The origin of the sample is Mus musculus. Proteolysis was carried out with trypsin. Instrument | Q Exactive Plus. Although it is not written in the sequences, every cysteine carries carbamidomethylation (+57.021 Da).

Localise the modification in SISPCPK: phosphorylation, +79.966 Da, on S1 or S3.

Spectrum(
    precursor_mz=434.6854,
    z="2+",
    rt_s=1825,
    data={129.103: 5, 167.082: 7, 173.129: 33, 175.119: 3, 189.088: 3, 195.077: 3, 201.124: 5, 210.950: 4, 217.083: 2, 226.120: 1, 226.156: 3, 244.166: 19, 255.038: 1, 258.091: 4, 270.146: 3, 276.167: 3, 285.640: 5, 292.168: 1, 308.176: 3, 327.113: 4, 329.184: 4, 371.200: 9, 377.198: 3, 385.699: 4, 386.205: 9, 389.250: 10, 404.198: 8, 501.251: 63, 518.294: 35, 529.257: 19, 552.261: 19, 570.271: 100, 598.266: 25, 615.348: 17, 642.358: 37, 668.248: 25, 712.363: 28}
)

SIS(ph)PCPK, modified at S3. The signal assigned to b2 at 201.124 and y5 at 668.248 is compatible with S3 and not with S1.

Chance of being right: 99%
What each peak is:
570.271 → y5-H3PO4
501.251 → y4
173.129 → a2
668.248 → y5
244.166 → y2
404.198 → y3
129.103 → y1-H2O
285.640 → y5-H3PO4++
201.124 → b2
258.091 → internal-PC
385.699 → prec-H3PO4++
226.156 → y2-H2O
270.146 → b3-H3PO4